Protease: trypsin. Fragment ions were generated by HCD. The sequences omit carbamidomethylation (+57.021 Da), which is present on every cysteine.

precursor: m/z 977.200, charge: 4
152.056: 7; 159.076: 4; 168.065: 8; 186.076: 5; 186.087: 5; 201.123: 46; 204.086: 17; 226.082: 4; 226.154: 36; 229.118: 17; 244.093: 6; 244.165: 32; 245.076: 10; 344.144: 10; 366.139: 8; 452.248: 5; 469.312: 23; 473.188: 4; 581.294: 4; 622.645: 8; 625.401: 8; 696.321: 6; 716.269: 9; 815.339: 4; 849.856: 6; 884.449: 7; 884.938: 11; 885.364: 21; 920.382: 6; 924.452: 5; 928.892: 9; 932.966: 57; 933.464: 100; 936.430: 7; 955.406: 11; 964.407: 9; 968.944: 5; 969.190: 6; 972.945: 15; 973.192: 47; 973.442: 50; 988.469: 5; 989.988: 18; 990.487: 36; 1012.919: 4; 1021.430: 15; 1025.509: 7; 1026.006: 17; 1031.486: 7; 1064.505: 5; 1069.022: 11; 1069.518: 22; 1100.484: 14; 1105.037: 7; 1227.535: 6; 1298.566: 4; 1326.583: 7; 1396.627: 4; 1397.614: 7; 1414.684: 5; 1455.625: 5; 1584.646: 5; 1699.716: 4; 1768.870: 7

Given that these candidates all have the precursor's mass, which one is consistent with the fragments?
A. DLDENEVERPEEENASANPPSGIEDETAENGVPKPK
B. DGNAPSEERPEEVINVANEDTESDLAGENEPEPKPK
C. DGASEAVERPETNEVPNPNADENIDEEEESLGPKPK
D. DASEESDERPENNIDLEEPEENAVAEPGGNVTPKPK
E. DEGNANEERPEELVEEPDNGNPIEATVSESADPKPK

Pick A, DLDENEVERPEEENASANPPSGIEDETAENGVPKPK.

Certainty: 99%
Fragment ions:
y18(2+) isotope 933.46
y18(2+) 932.97
prec-NH3(4+) 2nd isotope 973.44
prec-NH3(4+) isotope 973.19
a2 201.12
y19(2+) isotope 990.49
y2-H2O 226.15
y2 244.17
y4 469.31
y21(2+) isotope 1069.52
b15(2+) 885.36
y19(2+) 989.99
b2 229.12
y20(2+) isotope 1026.01
prec-NH3(4+) 972.95
b18(2+) 1021.43
b9 1100.48
b17-H2O(2+) 955.41
y21(2+) 1069.02
b3 344.14
internal DE 245.08
b6 716.27
b16(2+) 928.89
b17(2+) 964.41
y6 625.40
y20(2+) 1025.51
y17(2+) 884.45
b11 1326.58
internal EN 244.09
b16-NH3(2+) 920.38
b14(2+) 849.86
y18-NH3(2+) 924.45
b12 1455.63
internal NA 186.09
internal PPSGI 452.25
b13 1584.65
b18-NH3(2+) 1012.92
b4 473.19
internal AS 159.08
internal EN-H2O 226.08
internal PPSGIE 581.29
b7 815.34